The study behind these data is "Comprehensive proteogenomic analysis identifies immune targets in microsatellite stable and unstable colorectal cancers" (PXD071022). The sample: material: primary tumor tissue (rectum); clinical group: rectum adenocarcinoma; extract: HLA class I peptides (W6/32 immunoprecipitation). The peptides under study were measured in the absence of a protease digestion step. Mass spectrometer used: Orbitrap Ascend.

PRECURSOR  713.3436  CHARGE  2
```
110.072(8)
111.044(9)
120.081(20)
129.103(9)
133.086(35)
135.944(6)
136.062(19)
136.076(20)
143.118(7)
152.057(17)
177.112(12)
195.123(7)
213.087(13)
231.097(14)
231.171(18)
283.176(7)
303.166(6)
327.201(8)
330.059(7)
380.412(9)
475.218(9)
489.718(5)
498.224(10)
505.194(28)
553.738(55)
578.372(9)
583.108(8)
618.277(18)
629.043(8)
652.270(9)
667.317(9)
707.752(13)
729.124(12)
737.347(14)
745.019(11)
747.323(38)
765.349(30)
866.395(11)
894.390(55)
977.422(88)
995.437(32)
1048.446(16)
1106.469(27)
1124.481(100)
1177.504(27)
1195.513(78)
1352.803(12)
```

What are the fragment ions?
120.081 is immonium F, 136.076 is immonium Y, 213.087 is int ET-18, 231.097 is int ET, 231.171 is y2, 505.194 is int PYDE, 618.277 is int PYDEI, 737.347 is a6, 747.323 is int PYDEIE, 765.349 is b6, 866.395 is a7, 894.390 is b7, 977.422 is b8-18, 995.437 is b8, 1106.469 is b9-18, 1124.481 is b9, 1177.504 is b10-18, 1195.513 is b10

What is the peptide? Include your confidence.
FPYDEIETEAVL
How sure: near certain
Other candidates: nothing close